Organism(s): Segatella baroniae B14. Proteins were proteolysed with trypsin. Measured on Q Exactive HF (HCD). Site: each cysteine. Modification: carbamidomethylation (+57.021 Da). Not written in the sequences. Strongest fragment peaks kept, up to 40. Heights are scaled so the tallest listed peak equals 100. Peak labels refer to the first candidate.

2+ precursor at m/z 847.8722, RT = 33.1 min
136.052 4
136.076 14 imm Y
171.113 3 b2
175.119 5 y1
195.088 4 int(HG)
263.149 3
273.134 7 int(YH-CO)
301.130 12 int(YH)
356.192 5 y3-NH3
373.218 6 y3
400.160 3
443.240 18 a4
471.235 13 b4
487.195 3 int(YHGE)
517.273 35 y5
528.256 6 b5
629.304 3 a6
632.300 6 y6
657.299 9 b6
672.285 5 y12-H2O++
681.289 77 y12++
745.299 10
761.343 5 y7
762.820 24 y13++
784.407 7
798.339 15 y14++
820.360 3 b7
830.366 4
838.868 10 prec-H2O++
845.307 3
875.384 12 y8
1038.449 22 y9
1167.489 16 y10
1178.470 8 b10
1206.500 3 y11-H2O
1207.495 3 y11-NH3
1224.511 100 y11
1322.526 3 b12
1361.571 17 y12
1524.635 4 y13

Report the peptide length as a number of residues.
The peptide has 15 residues.

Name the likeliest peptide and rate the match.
{"VAYHGEYNEDGSPTR": "99%"}

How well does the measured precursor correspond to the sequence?
Taking 847.8739 as the calculated m/z, the error equals -2.0 ppm.

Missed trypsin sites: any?
No missed sites.

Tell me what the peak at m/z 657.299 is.
Peak at m/z 657.299, assigned b6: the first 6 residues (VAYHGE), charge 1+.